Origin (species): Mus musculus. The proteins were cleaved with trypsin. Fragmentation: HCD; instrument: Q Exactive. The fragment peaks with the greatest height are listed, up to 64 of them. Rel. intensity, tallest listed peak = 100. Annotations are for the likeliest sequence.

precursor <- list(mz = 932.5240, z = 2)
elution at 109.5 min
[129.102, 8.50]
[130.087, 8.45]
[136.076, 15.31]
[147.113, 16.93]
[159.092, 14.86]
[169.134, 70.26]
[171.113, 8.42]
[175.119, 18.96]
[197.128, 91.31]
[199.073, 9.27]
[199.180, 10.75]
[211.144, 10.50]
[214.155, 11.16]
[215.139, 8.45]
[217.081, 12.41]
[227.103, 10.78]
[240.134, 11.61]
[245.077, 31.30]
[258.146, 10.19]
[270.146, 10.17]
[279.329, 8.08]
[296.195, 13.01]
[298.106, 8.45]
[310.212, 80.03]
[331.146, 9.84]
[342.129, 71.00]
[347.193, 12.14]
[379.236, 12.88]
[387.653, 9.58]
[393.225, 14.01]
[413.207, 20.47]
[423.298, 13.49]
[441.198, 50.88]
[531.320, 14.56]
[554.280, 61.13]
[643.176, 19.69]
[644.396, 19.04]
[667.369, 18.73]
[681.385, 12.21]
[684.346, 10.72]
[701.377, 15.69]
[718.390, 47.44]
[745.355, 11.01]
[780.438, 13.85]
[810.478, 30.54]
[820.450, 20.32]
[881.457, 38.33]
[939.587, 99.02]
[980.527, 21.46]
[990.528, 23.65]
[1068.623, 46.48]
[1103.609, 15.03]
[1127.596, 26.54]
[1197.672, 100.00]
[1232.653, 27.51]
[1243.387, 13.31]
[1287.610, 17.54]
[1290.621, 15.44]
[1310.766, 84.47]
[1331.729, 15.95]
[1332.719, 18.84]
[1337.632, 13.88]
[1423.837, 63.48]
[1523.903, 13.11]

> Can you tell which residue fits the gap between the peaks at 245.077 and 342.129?
The gap is 97.052, which matches proline (P), residue mass 97.053.

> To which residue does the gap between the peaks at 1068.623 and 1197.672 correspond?
For a gap of 129.049, the match is glutamate (E), with residue mass 129.043.

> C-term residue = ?
Lysine [K].

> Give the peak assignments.
129.102: y1-H2O
130.087: y1-NH3
147.113: y1
169.134: int PV-CO
197.128: int PV
217.081: a2
227.103: int EP
245.077: b2
258.146: y2-H2O
296.195: int PVV
310.212: int PVL
342.129: b3
347.193: y3
423.298: int PVLL
441.198: b4
531.320: y5
554.280: b5
644.396: y6
667.369: b6
681.385: int PVLLEE
810.478: y15++
939.587: y9
1068.623: y10
1197.672: y11
1310.766: y12
1423.837: y13

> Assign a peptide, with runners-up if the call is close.
DEPVLLEEPVVLALAEK 99%

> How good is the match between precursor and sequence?
The computed m/z is 932.5193; the error is therefore +5.0 ppm.

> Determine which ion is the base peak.
At m/z 1197.672 the ion is y11, which denotes the last 11 residues (EEPVVLALAEK), charge 1+.

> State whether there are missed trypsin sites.
Count: 0.